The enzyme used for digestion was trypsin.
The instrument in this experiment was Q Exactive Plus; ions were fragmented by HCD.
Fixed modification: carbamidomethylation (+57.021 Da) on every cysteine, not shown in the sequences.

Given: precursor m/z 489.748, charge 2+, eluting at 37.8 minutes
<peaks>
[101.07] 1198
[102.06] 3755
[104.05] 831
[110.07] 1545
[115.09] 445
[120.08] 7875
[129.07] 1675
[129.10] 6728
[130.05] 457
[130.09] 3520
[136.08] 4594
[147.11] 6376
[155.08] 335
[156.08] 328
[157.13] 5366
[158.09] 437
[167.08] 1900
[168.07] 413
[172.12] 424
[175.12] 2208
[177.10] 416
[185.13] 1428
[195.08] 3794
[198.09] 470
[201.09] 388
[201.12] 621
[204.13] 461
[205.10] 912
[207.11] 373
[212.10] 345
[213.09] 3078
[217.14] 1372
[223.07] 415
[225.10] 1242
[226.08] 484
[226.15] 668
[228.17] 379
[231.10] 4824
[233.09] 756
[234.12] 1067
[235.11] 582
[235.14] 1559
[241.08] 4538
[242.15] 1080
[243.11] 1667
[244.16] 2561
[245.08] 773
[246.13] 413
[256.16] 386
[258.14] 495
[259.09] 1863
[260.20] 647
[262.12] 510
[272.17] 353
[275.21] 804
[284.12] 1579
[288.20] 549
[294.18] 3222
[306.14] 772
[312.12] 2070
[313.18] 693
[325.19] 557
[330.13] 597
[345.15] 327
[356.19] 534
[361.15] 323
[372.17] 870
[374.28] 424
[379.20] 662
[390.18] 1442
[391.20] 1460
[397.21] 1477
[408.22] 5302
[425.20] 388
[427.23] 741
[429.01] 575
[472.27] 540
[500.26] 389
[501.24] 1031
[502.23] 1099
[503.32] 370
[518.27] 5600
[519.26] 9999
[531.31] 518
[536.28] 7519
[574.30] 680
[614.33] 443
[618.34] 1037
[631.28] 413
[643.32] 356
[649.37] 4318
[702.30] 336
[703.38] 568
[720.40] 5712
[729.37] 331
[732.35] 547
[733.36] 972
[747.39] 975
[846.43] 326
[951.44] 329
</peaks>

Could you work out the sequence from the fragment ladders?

With m/z 489.748 and charge 2+, the precursor has a neutral mass of 977.481 Da.

y series, C-terminal end first, starting from the mass of water plus a proton (19.018):
y1 147.11: +128.09 = K
y2 294.18: +147.07 = F
y3 408.22: +114.04 = N
y4 536.28: +128.06 = Q
y5 649.37: +113.09 = L/I
y6 720.40: +71.03 = A
Beyond the last y ion, up to the whole peptide (MH+): 258.09 = tentatively E + E

The b ions, taken from the N-terminus, build up from a proton (1.007):
b2 259.09: +258.08 = tentatively E + E
b3 330.13: +71.04 = A

The steps fix [258.08 Da]ALQNFK, where a mass stands for residues that they leave open. Any L could be I.

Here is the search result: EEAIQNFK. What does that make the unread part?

EE weighs 258.085, for the gap of 258.08.
The peptide's calculated mass is 977.482 Da.

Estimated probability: 99%
Peaks accounted for: 147.11: y1; 294.18: y2; 408.22: y3; 536.28: y4; 649.37: y5; 325.19: y5++; 720.40: y6; 259.09: b2; 330.13: b3; 129.10: y1-H2O; 130.09: y1-NH3; 391.20: y3-NH3; 518.27: y4-H2O; 519.26: y4-NH3; 703.38: y6-NH3; 241.08: b2-H2O; 312.12: b3-H2O; 425.20: b4-H2O; 102.06: a1; 231.10: a2; 157.13: internal-AI-CO; 185.13: internal-AI; 201.09: internal-EA; 234.12: internal-NF-CO; 242.15: internal-IQ; 243.11: internal-QN; 262.12: internal-NF; 313.18: internal-AIQ; 356.19: internal-IQN; 390.18: internal-QNF; 427.23: internal-AIQN; 101.07: imm(Q); 120.08: imm(F)